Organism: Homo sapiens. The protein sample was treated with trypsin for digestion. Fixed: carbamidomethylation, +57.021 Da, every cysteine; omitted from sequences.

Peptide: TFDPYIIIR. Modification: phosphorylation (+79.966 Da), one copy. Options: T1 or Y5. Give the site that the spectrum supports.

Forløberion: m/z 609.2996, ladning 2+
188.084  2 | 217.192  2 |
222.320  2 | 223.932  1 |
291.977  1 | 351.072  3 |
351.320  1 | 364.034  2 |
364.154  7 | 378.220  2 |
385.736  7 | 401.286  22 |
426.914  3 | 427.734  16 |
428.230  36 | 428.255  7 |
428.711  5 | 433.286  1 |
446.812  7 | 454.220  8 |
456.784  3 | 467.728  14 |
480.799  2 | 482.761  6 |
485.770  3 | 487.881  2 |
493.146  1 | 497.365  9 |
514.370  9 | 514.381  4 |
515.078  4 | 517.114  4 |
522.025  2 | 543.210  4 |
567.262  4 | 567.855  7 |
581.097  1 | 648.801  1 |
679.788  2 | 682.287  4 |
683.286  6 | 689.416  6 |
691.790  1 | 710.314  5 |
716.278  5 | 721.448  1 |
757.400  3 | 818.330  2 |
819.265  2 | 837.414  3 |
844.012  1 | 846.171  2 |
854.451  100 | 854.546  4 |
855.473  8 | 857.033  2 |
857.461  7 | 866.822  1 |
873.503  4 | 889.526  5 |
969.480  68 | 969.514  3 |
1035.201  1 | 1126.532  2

Localization to Y5 is in line with y6++ at 427.734, y6 at 854.451 and y7 at 969.480; localization to T1 is not. The modification is on Y5: TFDPY(ph)IIIR.

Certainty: 99%
Peak assignments: {"b3": 364.154, "y3": 401.286, "y6++": 427.734, "y4": 514.370, "y5": 757.400, "y6": 854.451, "y7": 969.480}